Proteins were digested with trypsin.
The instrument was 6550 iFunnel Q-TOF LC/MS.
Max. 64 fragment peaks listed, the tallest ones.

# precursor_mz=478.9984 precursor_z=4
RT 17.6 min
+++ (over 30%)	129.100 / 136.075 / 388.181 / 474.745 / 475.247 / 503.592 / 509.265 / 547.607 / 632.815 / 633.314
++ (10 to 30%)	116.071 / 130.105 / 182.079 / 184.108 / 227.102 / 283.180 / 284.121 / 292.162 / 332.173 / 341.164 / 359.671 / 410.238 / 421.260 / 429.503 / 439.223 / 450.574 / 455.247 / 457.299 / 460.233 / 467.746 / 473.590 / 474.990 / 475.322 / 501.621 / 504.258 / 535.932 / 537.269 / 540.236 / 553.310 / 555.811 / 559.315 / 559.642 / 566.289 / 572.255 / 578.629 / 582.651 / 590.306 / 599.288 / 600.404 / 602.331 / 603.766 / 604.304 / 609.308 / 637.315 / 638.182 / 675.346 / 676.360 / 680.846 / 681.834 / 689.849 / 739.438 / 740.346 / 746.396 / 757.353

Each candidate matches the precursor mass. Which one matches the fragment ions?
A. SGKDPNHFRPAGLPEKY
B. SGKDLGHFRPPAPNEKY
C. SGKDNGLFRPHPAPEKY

SGKDPNHFRPAGLPEKY (A).

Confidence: 99%
Peak annotations: 136.075 [imm(Y)] | 182.079 [y1] | 292.162 [y2-H2O] | 359.671 [b7-H2O++] | 388.181 [b4] | 439.223 [y3] | 474.745 [prec-NH3++++] | 509.265 [y13+++] | 547.607 [y14+++] | 590.306 [y15+++] | 599.288 [b6] | 604.304 [b11++] | 609.308 [y16+++] | 632.815 [b12++] | 633.314 [b12++ isotope] | 680.846 [b13-NH3++]